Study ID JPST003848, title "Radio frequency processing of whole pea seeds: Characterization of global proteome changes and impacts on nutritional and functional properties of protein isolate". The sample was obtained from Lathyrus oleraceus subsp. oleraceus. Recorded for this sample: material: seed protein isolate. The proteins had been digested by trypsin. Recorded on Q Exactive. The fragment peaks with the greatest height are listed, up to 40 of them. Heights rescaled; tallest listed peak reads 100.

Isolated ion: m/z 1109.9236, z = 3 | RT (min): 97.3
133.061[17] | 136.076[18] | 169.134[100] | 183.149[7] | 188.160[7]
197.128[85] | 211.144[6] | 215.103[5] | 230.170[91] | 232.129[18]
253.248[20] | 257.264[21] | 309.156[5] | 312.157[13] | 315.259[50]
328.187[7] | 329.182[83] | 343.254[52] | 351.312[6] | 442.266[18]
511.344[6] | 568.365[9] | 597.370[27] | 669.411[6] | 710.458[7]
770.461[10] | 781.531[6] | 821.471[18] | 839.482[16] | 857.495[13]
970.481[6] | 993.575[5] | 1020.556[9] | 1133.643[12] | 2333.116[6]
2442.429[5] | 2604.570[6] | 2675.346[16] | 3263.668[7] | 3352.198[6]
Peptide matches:
1. [+229.1629]-LPAGTTSYLVNQDDEEDLRLVDLVIPVN (90%)
Molecular formula: C144[13C]4H240N35[15N]O50
Calculated monoisotopic mass: 3326.7449 Da
Bonds covered: 12 of 27
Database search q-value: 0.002
Measured neutral mass: 3326.749 Da
Residues the ladder does not order: P2-A3, V10-V24
Fragment ions: 133.061: y1 | 232.129: y2 | 329.182: y3 | 442.266: y4 | 343.254: b1 | 511.344: b3 | 568.365: b4 | 669.411: b5 | 770.461: b6 | 857.495: b7 | 1020.556: b8 | 1133.643: b9 | 215.103: y2-17 | 312.157: y3-17 | 839.482: b7-18 | 315.259: a1 | 169.134: PV-28 internal | 183.149: IP-28 internal | 197.128: PV internal | 211.144: IP internal | 328.187: LVD internal | 136.076: imm(Y) | 230.170: whole tag